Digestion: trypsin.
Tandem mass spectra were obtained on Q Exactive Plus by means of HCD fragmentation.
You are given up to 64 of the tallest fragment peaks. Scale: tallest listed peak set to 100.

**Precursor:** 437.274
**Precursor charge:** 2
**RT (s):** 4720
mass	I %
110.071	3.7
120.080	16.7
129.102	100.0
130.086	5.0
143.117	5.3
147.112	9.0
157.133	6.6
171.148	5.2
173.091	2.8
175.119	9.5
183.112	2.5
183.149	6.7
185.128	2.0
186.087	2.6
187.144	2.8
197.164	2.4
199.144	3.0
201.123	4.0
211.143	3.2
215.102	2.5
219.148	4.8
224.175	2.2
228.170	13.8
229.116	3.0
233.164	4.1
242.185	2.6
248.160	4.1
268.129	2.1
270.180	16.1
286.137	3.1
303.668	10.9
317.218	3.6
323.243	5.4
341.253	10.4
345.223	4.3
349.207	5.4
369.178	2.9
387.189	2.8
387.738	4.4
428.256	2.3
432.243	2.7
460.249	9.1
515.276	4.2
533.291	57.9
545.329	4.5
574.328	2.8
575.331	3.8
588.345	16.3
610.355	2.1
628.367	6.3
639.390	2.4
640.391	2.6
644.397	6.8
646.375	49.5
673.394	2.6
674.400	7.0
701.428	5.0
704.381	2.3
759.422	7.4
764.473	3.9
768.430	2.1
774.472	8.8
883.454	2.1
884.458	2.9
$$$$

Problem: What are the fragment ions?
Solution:
129.10,y1-H2O
130.09,y1-NH3
147.11,y1
211.14,b2-NH3
228.17,b2
248.16,y2
268.13,internal PST-H2O
286.14,internal PST
323.24,b3-H2O
341.25,b3
349.21,y3
387.19,internal PSTT
387.74,y7++
515.28,y5-H2O
533.29,y5
628.37,y6-H2O
646.38,y6
774.47,y7

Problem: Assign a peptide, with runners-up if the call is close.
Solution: VKLPSTTK, 98%

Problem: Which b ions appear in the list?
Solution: b2 and b3.

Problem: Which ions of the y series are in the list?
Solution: y1, y2, y3, y5, y6 and y7.